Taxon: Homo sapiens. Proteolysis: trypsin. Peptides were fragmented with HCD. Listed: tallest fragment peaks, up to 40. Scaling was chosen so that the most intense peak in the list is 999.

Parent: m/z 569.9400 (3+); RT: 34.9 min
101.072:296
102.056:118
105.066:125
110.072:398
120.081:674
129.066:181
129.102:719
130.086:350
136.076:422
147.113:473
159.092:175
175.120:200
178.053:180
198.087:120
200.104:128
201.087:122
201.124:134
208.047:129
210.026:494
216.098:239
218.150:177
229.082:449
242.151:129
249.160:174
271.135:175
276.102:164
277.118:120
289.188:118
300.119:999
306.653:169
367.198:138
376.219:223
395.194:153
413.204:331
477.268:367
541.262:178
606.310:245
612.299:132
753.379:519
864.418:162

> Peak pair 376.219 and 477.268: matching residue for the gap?
The gap equals 101.049 and corresponds to threonine (T), which has a residue mass of 101.048.

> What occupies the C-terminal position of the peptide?
Lysine, symbol K.

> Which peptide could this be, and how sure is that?
[+42.0106]-ADALQAGASQFETSAAK (fairly confident)

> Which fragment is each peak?
101.072  immonium Q
102.056  immonium E
120.081  immonium F
129.066  internal-AG
129.102  y1-H2O
130.086  y1-NH3
147.113  y1
198.087  internal-SQ-H2O
200.104  internal-QA
201.087  a2
201.124  y2-NH3
216.098  internal-SQ
218.150  y2
229.082  b2
242.151  internal-LQ
277.118  internal-FE
289.188  y3
300.119  b3
376.219  y4
395.194  b4-H2O
413.204  b4
477.268  y5
541.262  b5
606.310  y6
612.299  b6
753.379  y7
864.418  y8-NH3

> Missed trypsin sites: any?
There are none.